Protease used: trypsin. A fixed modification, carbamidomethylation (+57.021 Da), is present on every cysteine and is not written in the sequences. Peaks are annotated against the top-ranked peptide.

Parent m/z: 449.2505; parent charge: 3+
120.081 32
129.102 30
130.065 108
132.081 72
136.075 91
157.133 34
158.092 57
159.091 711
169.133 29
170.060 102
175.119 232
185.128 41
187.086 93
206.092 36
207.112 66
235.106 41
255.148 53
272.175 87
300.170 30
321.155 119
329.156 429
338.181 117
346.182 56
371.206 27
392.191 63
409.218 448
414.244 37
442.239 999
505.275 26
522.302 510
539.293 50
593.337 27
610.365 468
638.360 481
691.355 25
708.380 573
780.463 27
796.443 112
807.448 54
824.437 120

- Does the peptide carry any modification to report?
  No, none.

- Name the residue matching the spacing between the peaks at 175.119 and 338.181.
  The step is 163.062; tyrosine (Y) has residue mass 163.063 and matches it.

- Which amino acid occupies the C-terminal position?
  Arginine, i.e. R.

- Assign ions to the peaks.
  136.08 = immonium Y | 157.13 = internal LA-CO | 158.09 = y1-NH3 | 159.09 = immonium W | 175.12 = y1 | 185.13 = internal LA | 207.11 = internal AY-CO | 235.11 = internal AY | 272.18 = internal WL-CO | 300.17 = internal WL | 321.16 = y2-NH3 | 329.16 = b3 | 338.18 = y2 | 346.18 = y5-NH3^2 | 371.21 = internal WLA | 392.19 = y3-NH3 | 409.22 = y3 | 414.24 = a4 | 442.24 = b4 | 505.28 = y4-NH3 | 522.30 = y4 | 539.29 = b5 | 610.37 = a6 | 638.36 = b6 | 691.36 = y5-NH3 | 708.38 = y5 | 796.44 = a7 | 807.45 = y6 | 824.44 = b7

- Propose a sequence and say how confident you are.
  RGDLPVWLAYR (0.99)

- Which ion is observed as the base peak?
  The ion at m/z 442.239 is b4, corresponding to the first 4 residues (RGDL), charge 1+.

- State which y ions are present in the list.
  y1, y2, y3, y4, y5 and y6.

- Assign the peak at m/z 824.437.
  m/z 824.437 is assigned as b7, that is, the first 7 residues (RGDLPVW), charge 1+.

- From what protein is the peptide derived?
  Genome polyprotein (A0A3G1T119, Dengue virus), residues 2014 to 2024; the same sequence is also encoded elsewhere (other genes: 29).